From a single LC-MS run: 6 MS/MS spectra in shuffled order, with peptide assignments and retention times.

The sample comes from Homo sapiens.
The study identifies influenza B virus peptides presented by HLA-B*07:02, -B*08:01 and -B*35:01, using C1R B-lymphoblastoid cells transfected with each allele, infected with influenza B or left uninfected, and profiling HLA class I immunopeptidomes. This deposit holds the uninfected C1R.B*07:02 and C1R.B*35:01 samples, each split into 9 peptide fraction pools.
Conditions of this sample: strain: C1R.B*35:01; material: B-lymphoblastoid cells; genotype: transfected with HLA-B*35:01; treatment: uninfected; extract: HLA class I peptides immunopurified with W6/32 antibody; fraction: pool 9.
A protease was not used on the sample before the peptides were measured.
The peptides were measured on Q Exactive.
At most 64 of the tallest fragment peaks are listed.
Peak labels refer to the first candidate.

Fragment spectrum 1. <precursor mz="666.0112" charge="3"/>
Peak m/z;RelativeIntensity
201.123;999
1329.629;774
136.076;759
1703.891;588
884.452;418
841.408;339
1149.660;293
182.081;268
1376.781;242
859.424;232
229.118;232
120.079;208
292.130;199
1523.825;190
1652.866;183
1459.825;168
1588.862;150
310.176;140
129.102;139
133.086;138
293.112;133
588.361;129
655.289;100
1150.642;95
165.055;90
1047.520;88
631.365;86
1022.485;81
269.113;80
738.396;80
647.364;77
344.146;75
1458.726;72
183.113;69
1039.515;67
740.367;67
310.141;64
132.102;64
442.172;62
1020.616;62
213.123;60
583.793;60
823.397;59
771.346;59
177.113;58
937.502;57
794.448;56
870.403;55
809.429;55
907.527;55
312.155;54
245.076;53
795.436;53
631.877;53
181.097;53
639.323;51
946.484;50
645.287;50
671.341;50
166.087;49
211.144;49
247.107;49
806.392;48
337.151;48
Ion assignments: [(201.123, "a2"), (136.076, "immonium Y"), (1703.891, "y14-CH4SO"), (884.452, "y14²⁺"), (1149.660, "y9"), (1376.781, "y11"), (229.118, "b2"), (1523.825, "y12"), (1652.866, "y13"), (1459.825, "y12-CH4SO"), (1588.862, "y13-CH4SO"), (310.176, "y2"), (129.102, "y1-H2O"), (344.146, "b3"), (1020.616, "y8"), (794.448, "y6"), (907.527, "y7"), (631.877, "y10²⁺")]
Match: DLDEM(+15.99)NIEIIRNTLYK (secure)
tR = 60.7 min

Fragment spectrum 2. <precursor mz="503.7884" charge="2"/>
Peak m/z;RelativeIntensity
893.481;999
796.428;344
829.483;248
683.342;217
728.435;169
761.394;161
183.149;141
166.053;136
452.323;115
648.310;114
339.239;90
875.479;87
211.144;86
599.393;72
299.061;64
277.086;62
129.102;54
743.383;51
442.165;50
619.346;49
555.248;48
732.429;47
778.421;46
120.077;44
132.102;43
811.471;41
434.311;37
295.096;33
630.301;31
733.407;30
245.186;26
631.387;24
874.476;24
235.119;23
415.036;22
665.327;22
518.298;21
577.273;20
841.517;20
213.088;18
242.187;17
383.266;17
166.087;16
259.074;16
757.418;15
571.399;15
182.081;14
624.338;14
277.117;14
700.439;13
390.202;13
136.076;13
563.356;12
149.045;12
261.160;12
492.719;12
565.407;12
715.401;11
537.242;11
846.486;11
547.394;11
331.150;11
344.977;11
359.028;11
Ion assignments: [(893.481, "y7"), (796.428, "y6"), (829.483, "y7-CH4SO"), (683.342, "y5"), (728.435, "PLKIFE internal"), (183.149, "a2"), (166.053, "y1"), (452.323, "b4"), (339.239, "PLK internal"), (211.144, "b2"), (599.393, "PLKIF internal"), (277.086, "y2-H2O"), (442.165, "y3"), (619.346, "y5-CH4SO"), (555.248, "y4"), (732.429, "y6-CH4SO"), (778.421, "y6-H2O"), (434.311, "b4-H2O"), (295.096, "y2"), (665.327, "y5-H2O"), (518.298, "KIFE internal"), (841.517, "b7"), (242.187, "LK internal"), (277.117, "FE internal"), (390.202, "y6-NH3²⁺"), (261.160, "IF internal"), (565.407, "b5"), (537.242, "y4-H2O"), (547.394, "b5-H2O")]
Match: IPLKIFEM(+15.99) (secure)
tR = 54.6 min

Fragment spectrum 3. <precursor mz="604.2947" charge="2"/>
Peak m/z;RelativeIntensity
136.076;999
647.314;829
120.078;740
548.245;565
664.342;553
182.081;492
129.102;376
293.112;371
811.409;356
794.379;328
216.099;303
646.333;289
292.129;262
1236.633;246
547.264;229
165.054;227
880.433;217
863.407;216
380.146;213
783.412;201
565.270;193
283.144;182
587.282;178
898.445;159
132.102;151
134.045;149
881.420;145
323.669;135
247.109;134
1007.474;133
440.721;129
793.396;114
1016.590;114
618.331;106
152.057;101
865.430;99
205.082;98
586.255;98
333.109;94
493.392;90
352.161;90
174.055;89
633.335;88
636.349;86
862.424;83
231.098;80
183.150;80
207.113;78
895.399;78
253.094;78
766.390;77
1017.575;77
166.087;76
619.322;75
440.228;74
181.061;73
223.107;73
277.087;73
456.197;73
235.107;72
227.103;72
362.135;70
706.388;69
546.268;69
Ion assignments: [(136.076, "immonium Y"), (647.314, "b6-NH3"), (548.245, "b5-NH3"), (664.342, "b6"), (182.081, "y1"), (293.112, "y2-NH3"), (811.409, "b7"), (794.379, "b7-NH3"), (216.099, "SQ internal"), (646.333, "b6-H2O"), (292.129, "y2-H2O"), (547.264, "b5-H2O"), (880.433, "b8-H2O"), (380.146, "y3-NH3"), (783.412, "a7"), (565.270, "b5"), (283.144, "b5²⁺"), (898.445, "b8"), (881.420, "b8-NH3"), (323.669, "b6-H2O²⁺"), (440.721, "b8-H2O²⁺"), (793.396, "b7-H2O"), (352.161, "HDV internal"), (636.349, "a6"), (207.113, "FS-CO internal"), (895.399, "y7"), (253.094, "HD internal"), (235.107, "FS internal")]
Match: QAIHDVFSQY (secure)
tR = 46.6 min

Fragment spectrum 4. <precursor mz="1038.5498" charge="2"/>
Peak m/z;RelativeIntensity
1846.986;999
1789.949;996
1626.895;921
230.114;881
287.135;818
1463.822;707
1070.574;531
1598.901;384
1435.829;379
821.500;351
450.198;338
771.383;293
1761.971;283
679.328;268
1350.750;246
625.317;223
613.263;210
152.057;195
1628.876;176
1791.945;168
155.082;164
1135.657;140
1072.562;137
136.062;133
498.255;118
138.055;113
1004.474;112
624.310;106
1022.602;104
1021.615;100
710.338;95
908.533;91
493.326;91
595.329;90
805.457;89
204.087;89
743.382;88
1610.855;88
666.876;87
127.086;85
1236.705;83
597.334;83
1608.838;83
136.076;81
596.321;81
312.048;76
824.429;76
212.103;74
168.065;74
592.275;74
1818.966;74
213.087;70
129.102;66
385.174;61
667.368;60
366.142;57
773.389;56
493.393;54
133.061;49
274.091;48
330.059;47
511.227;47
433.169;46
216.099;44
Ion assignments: [(1846.986, "b16"), (1789.949, "b15"), (1626.895, "b14"), (230.114, "y2"), (287.135, "y3"), (1463.822, "b13"), (1598.901, "a14"), (1435.829, "a13"), (821.500, "b7"), (450.198, "y4"), (1761.971, "a15"), (1350.750, "b12"), (613.263, "y5"), (155.082, "GP internal"), (1135.657, "b10"), (1021.615, "b9"), (908.533, "b8"), (595.329, "b5"), (666.876, "b12-H2O²⁺"), (127.086, "GP-CO internal"), (1236.705, "b11"), (136.076, "immonium Y"), (212.103, "b2"), (213.087, "y2-NH3"), (667.368, "b12-NH3²⁺"), (133.061, "y1"), (433.169, "y4-NH3"), (216.099, "NT internal")]
Match: NPNLRIISLNTNLYYGPN (secure)
tR = 64.4 min

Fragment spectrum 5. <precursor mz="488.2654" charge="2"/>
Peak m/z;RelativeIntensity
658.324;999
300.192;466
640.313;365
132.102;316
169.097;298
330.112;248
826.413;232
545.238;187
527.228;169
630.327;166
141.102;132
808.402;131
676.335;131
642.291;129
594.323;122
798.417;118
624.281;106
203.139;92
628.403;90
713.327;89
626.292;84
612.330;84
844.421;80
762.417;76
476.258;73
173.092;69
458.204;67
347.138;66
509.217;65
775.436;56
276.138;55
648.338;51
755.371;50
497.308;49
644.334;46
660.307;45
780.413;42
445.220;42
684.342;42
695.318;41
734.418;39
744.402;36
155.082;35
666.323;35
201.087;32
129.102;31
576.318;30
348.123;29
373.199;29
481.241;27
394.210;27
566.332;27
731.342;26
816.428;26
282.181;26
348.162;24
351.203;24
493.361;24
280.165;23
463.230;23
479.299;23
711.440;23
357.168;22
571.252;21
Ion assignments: [(658.324, "b6-H2O"), (300.192, "y3"), (132.102, "y1"), (169.097, "PA internal"), (330.112, "b3-H2O"), (826.413, "b8-H2O"), (545.238, "b5-H2O"), (141.102, "PA-CO internal"), (676.335, "b6"), (203.139, "y2"), (628.403, "y6"), (844.421, "b8"), (173.092, "a2"), (458.204, "b4-H2O"), (775.436, "y7"), (276.138, "M(+15.99)K internal"), (648.338, "a6"), (755.371, "b7-H2O"), (201.087, "b2"), (348.123, "b3"), (816.428, "a8"), (282.181, "y3-H2O"), (711.440, "y7-CH4SO")]
Match: EAM(+15.99)KSLPAL (secure)
tR = 36.9 min

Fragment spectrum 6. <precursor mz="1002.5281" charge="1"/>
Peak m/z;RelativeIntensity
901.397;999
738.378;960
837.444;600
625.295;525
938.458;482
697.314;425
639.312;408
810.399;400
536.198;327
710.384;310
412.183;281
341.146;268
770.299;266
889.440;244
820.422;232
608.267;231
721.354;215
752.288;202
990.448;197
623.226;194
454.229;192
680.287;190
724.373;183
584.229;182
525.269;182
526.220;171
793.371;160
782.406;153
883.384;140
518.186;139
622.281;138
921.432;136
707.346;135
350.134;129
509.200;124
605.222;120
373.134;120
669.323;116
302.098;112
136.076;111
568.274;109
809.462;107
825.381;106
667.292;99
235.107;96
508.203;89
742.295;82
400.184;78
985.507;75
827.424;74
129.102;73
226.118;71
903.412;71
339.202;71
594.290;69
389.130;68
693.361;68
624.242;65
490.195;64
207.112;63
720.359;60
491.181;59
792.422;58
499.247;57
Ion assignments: [(738.378, "b7"), (837.444, "b8"), (625.295, "PQDANV internal"), (639.312, "b6"), (710.384, "a7"), (412.183, "PQDA internal"), (341.146, "PQD internal"), (889.440, "y8"), (820.422, "b8-NH3"), (721.354, "b7-NH3"), (454.229, "b4"), (525.269, "b5"), (622.281, "b6-NH3"), (400.184, "DANV internal"), (339.202, "b3")]
Match: IPQDANVVF (secure)
tR = 58.0 min